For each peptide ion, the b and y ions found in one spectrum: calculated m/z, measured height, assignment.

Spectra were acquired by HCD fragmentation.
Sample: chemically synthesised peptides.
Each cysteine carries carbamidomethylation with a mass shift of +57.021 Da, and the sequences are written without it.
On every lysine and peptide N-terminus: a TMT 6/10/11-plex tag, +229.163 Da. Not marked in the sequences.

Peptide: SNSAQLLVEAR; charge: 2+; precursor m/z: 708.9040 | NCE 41
> 175.119 589 [y1]
> 246.156 769 [y2]
> 317.202 150 [b1]
> 375.199 70 [y3]
> 431.245 130 [b2]
> 474.267 80 [y4]
> 518.277 290 [b3]
> 587.351 80 [y5]
> 589.314 410 [b4]
> 700.435 60 [y6]
> 717.373 999 [b5]
> 828.494 60 [y7]
> 830.457 509 [b6]
> 899.531 80 [y8]
> 943.541 190 [b7]
> 986.563 80 [y9]
> 1042.609 40 [b8]
> 1100.606 70 [y10]
> 1171.652 20 [b9]

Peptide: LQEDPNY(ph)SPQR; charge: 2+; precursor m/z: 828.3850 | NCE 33
> 175.119 160 [y1]
> 303.178 10 [y2]
> 343.254 230 [b1]
> 400.230 110 [y3]
> 471.313 120 [b2]
> 487.262 70 [y4]
> 600.355 120 [b3]
> 715.382 999 [b4]
> 730.292 20 [y5]
> 926.478 30 [b6]
> 941.388 689 [y7]
> 1056.415 40 [y8]
> 1169.508 30 [b7]
> 1185.457 10 [y9]
> 1256.540 30 [b8]
> 1481.651 20 [b10]

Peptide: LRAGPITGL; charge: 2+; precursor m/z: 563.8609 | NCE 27
> 132.102 100 [y1]
> 189.123 240 [y2]
> 290.171 470 [y3]
> 314.211 60 [b4^2]
> 343.254 60 [b1]
> 419.279 360 [b6^2]
> 469.803 999 [b7^2]
> 498.314 619 [b8^2]
> 499.355 100 [b2]
> 500.308 60 [y5]
> 570.393 70 [b3]
> 627.414 60 [b4]
> 784.468 90 [y8]
> 837.551 230 [b6]
> 938.598 80 [b7]